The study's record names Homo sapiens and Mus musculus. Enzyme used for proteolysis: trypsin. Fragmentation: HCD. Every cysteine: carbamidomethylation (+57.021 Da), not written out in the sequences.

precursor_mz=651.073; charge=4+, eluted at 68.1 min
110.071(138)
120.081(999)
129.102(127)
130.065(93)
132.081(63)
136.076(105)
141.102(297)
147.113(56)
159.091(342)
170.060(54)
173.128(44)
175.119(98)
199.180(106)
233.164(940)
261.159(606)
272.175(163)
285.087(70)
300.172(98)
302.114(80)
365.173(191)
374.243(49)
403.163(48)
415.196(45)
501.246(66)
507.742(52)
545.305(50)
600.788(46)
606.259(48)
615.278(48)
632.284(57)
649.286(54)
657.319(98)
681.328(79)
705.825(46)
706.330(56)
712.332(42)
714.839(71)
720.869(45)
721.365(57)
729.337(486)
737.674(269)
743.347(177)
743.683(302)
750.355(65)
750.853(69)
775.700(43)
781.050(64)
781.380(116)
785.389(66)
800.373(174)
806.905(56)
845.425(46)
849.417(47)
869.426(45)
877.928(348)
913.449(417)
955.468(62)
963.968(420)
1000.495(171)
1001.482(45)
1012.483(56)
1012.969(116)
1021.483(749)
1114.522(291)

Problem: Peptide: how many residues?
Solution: 21 amino acid residues.

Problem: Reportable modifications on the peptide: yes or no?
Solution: Nope.

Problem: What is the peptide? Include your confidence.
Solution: FLIWDTAGQERFHSLAPMYYR (0.99)

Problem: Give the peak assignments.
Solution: 175.12 y1 | 501.25 y3 | 632.28 y4 | 729.34 y5 | 365.17 y5^2 | 800.37 y6 | 913.45 y7 | 1000.50 y8 | 720.87 y11^2 | 785.39 y12^2 | 849.42 y13^2 | 877.93 y14^2 | 963.97 y16^2 | 1021.48 y17^2 | 681.33 y17^3 | 1114.52 y18^2 | 743.35 y18^3 | 781.05 y19^3 | 261.16 b2 | 374.24 b3 | 869.43 y14-NH3^2 | 955.47 y16-NH3^2 | 1012.48 y17-H2O^2 | 1012.97 y17-NH3^2 | 233.16 a2 | 272.18 int IW-CO | 300.17 int IW | 302.11 int WD | 403.16 int WDT | 415.20 int IWD | 110.07 immonium H | 120.08 immonium F | 136.08 immonium Y | 159.09 immonium W | 721.37 y11^2 iso1 | 743.68 y18^3 iso1 | 781.38 y19^3 iso1

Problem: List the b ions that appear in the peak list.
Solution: b2 and b3.

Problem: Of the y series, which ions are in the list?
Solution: y1, y3, y4, y5, y6, y7, y8, y11, y12, y13, y14, y16, y17, y18 and y19.

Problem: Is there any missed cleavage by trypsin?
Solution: 1 found, after R11.

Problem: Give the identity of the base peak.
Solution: Peak at m/z 120.081, assigned immonium F: the immonium ion of phenylalanine.